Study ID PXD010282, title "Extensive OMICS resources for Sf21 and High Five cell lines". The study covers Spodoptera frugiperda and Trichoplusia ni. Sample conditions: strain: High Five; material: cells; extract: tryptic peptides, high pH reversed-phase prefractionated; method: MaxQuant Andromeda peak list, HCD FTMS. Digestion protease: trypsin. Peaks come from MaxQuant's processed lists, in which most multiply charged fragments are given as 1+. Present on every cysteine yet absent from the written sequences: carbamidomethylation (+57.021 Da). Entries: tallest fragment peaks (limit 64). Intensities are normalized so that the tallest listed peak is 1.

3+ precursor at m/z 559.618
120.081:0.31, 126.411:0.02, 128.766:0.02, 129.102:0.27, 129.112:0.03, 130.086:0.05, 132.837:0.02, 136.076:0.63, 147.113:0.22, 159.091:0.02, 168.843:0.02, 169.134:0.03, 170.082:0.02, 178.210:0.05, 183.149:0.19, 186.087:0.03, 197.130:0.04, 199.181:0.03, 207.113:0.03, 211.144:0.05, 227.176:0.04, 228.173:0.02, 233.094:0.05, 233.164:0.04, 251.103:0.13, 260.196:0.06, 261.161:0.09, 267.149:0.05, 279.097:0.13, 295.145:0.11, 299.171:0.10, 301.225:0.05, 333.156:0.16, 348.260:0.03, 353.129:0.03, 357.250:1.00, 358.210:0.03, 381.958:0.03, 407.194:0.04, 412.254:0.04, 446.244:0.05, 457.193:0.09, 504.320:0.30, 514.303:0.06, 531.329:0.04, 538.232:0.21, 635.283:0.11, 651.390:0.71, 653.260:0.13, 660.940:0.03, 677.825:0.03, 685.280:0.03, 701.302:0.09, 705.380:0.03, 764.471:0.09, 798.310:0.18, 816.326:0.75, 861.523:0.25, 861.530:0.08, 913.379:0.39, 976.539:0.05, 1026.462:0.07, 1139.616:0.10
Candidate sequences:
  YDMKYDPIFFPLK - 99%
Modifications: none; Formula: C83H117N15O20S; Share of listed intensity explained: 81%; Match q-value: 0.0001; Source protein: NADH dehydrogenase [ubiquinone] 1 alpha subcomplex subunit 9, mitochondrial (LOC113508214, A0A7E5X3L0); Residues: 305-317; Organism: Trichoplusia ni; Order taken from the database: Y1-D2, M3-K4
Identified fragments: 147.113 (y1+), 260.196 (y2+), 357.250 (y3+), 504.320 (y4+), 651.390 (y5+), 764.471 (y6+), 861.523 (y7+), 1139.616 (y9+), 279.097 (b2+), 538.232 (b4+), 701.302 (b5+), 816.326 (b6+), 913.379 (b7+), 457.193 (b7++), 1026.462 (b8+), 129.102 (y1-H2O+), 130.086 (y1-NH3+), 798.310 (b6-H2O+), 251.103 (a2+), 183.149 (PI-CO internal), 211.144 (PI internal), 233.164 (IF-CO internal), 261.161 (IF internal), 267.149 (FF-CO internal), 295.145 (FF internal), 407.194 (KYD internal), 120.081 (imm F), 136.076 (imm Y)